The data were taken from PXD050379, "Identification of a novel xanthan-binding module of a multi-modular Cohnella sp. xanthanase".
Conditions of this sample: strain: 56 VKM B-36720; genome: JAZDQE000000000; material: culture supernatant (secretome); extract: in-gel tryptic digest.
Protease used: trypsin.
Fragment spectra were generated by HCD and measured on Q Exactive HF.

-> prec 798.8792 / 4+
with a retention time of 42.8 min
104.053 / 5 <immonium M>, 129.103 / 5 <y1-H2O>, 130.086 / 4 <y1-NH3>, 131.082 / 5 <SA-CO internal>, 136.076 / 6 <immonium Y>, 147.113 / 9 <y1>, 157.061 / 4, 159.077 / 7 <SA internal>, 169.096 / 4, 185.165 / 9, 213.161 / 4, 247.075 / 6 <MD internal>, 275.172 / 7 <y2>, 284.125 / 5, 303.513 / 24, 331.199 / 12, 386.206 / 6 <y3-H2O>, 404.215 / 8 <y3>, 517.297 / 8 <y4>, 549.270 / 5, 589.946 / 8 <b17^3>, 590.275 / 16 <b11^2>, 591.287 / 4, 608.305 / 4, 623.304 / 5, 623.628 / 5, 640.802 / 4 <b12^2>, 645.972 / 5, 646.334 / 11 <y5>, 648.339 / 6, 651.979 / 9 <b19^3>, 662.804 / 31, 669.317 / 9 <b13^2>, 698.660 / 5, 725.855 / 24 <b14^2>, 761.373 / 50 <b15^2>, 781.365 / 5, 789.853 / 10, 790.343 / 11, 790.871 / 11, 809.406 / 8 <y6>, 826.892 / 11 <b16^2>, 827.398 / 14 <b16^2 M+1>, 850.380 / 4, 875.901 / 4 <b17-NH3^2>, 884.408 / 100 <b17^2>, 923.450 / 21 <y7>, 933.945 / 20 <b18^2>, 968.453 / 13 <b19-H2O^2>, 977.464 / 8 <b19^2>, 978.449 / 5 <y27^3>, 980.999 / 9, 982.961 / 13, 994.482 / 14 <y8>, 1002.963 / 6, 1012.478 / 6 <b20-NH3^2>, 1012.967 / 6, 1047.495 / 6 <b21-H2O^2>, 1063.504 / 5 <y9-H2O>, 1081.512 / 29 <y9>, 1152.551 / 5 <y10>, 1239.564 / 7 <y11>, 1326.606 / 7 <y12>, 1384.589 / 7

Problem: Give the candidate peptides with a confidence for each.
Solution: TSARPGQSEHQTGLAMDVSSASANYELEQK, 98%

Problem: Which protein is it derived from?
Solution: M15 family metallopeptidase (KB449_05240, A0ABT6TC54, Cohnella hashimotonis), residues 240 to 269.

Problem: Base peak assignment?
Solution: The peak at m/z 884.408 comes from b17^2, that is, the first 17 residues (TSARPGQSEHQTGLAMD), charge 2+.